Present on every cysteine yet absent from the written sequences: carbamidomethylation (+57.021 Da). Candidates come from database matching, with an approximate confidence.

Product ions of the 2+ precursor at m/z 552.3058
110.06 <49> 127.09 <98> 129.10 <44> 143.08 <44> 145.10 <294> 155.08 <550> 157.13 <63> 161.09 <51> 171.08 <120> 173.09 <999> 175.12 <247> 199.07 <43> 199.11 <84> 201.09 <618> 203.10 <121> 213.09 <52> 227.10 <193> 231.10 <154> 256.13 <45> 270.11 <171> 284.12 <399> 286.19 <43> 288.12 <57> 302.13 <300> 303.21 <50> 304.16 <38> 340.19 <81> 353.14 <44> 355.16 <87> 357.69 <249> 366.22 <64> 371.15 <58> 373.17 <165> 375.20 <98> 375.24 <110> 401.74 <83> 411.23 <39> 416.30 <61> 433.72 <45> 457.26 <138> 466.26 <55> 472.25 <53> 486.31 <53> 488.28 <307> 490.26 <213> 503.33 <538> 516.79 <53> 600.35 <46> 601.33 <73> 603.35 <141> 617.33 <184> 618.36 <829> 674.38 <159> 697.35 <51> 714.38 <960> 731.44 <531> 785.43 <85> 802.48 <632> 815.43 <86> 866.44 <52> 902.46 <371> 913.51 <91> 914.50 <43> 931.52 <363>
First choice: ATEAIDSLRK, probability 99%
Mods: none; Molecular formula: C46H82N14O17; Error: -1.1 ppm; Bonds covered: 8 of 9
Fragment assignments: 303.21 y2, 416.30 y3, 503.33 y4, 618.36 y5, 731.44 y6, 366.22 y6^2+, 802.48 y7, 401.74 y7^2+, 931.52 y8, 466.26 y8^2+, 516.79 y9^2+, 173.09 b2, 302.13 b3, 373.17 b4, 129.10 y1-H2O, 286.19 y2-NH3, 486.31 y4-NH3, 600.35 y5-H2O, 601.33 y5-NH3, 913.51 y8-H2O, 914.50 y8-NH3, 457.26 y8-H2O^2+, 155.08 b2-H2O, 284.12 b3-H2O, 355.16 b4-H2O, 145.10 a2, 201.09 internal EA, 203.10 internal TE-CO, 213.09 internal TE-H2O, 231.10 internal TE, 472.25 internal DSLR

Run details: Sample conditions: run type: standard. The fragments were produced by HCD. Source: synthetic peptides.